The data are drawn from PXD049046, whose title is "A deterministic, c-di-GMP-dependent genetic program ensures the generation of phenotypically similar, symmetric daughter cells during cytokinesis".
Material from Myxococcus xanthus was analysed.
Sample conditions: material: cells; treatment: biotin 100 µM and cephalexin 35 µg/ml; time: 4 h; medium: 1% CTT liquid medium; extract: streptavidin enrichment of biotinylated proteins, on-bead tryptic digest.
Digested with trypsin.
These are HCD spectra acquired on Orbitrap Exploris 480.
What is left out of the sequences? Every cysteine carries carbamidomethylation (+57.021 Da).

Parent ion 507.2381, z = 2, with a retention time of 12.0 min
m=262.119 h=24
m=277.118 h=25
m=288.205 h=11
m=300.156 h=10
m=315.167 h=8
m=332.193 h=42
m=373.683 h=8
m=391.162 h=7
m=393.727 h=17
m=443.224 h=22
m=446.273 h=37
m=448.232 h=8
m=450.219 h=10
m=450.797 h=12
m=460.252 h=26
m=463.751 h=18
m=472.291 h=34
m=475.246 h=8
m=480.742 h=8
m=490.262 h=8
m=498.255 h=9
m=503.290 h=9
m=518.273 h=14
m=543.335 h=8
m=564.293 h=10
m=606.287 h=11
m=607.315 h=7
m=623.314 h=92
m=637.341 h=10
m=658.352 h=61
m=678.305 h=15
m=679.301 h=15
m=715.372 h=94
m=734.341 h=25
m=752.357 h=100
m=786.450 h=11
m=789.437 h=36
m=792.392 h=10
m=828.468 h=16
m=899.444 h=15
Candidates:
1) GGFEYQGQK | near certain
Chemical formula: C45H64N12O15 | Calculated monoisotopic mass: 1012.4614 Da | Error: +0.2 ppm | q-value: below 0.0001 | Precursor neutral mass: 1012.462 Da
Matched peaks: 332.19 is y3 | 460.25 is y4 | 623.31 is y5 | 752.36 is y6 | 450.22 is y7(2+) | 262.12 is b3 | 391.16 is b4 | 315.17 is y3-NH3 | 443.22 is y4-NH3 | 606.29 is y5-NH3 | 734.34 is y6-H2O | 277.12 is int. FE